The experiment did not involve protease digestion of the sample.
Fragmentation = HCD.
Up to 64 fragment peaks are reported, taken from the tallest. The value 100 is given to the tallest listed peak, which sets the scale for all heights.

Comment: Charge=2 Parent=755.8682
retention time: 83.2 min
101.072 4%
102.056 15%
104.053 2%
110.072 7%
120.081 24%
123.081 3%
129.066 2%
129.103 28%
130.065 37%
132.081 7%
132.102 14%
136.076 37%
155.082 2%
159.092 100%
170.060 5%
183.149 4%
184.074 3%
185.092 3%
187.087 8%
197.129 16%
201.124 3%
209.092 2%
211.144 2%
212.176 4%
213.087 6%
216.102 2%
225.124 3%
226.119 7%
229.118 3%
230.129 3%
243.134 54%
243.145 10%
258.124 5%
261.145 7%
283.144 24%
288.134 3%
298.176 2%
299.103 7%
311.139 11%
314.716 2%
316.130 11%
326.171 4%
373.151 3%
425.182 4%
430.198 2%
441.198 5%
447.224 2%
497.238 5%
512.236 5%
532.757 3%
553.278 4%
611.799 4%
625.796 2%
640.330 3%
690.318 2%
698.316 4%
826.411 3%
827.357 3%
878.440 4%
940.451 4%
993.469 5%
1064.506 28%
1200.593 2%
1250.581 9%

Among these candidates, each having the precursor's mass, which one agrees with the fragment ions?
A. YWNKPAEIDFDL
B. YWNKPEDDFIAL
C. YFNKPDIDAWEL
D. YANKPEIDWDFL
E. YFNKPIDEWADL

C, that is, YFNKPDIDAWEL. Matches among the b and y ions: 2 for A, 2 for B, 15 for C, 2 for D and 7 for E.

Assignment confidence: secure, 99%
Ion assignments: 132.102 -> y1 +L; 261.145 -> y2 +E; 447.224 -> y3 +W; 1200.593 -> y10; 311.139 -> b2 +YF; 425.182 -> b3 +N; 553.278 -> b4 +K; 878.440 -> b7 +PDI; 993.469 -> b8 +D; 497.238 -> b8++; 1064.506 -> b9 +A; 532.757 -> b9++; 1250.581 -> b10 +W; 625.796 -> b10++; 690.318 -> b11++ +E; 243.134 -> y2-H2O; 283.144 -> a2; 185.092 -> PD-CO internal; 201.124 -> DI-CO internal; 213.087 -> PD internal; 229.118 -> DI internal; 230.129 -> AW-CO internal; 243.145 -> NK internal; 258.124 -> AW internal; 288.134 -> WE-CO internal; 316.130 -> WE internal; 326.171 -> PDI internal; 373.151 -> DAW internal; 441.198 -> PDID internal; 512.236 -> PDIDA internal; 698.316 -> PDIDAW internal; 102.056 -> Imm-E; 120.081 -> Imm-F; 136.076 -> Imm-Y; 159.092 -> Imm-W